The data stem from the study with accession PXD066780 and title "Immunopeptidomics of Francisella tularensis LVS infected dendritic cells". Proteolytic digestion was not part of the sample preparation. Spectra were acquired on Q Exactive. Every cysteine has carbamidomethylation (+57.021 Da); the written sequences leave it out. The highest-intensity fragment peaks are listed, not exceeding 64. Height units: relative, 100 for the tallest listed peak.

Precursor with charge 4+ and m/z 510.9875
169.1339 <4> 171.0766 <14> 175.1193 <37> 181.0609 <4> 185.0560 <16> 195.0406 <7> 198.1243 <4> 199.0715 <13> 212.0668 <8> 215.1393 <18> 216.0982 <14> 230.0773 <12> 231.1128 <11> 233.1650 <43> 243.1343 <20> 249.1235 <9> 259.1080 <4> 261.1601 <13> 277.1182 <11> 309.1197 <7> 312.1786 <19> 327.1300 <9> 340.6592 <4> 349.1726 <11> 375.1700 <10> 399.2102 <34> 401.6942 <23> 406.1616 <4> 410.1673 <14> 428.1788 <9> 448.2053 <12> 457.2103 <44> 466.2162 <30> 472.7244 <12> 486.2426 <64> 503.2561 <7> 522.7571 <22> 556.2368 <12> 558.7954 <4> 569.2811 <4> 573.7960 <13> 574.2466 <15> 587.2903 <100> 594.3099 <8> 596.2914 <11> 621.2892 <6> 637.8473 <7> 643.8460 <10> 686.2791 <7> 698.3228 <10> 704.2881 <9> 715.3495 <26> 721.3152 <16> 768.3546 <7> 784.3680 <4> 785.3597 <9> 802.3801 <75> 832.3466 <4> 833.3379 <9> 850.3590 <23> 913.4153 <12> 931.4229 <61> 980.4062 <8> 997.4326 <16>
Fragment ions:
| m/z | ion |
|---|---|
| 587.2903 | y5 |
| 802.3801 | y7 |
| 486.2426 | y4 |
| 931.4229 | y8 |
| 457.2103 | y8-H2O++ |
| 233.1650 | int. FI-CO |
| 175.1193 | y1 |
| 399.2102 | y3 |
| 466.2162 | y8++ |
| 715.3495 | y6 |
| 850.3590 | b7 |
| 401.6942 | y7++ |
| 522.7571 | y9++ |
| 243.1343 | int. IE |
| 312.1786 | y2 |
| 215.1393 | int. IE-CO |
| 997.4326 | b8 |
| 721.3152 | b6 |
| 574.2466 | b5 |
| 216.0982 | int. SQ |
| 261.1601 | int. FI |
| 913.4153 | y8-H2O |
| 556.2368 | b5-H2O |
| 230.0773 | b2 |
| 277.1182 | int. EF |
| 349.1726 | y6-H2O++ |
| 596.2914 | y10++ |
| 698.3228 | y6-NH3 |
| 704.2881 | b6-NH3 |
| 785.3597 | y7-NH3 |
| 428.1788 | b4-NH3 |
| 249.1235 | int. EF-CO |
| 833.3379 | b7-NH3 |
| 212.0668 | b2-H2O |
| 980.4062 | b8-NH3 |
| 406.1616 | int. EFE |
| 259.1080 | int. EF-H2O |
| 569.2811 | y5-H2O |
| 784.3680 | y7-H2O |
| 832.3466 | b7-H2O |
Peptide: DNSKEFEFIESQTSSHR [very strong]
Modifications: none | Calculated monoisotopic mass: 2039.9185 Da | Precursor error: +1.2 ppm | Intensity explained: 81% | Bond coverage: 13 of 16 | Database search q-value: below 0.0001 | Species: Mus musculus | Neutral mass: 2039.921 Da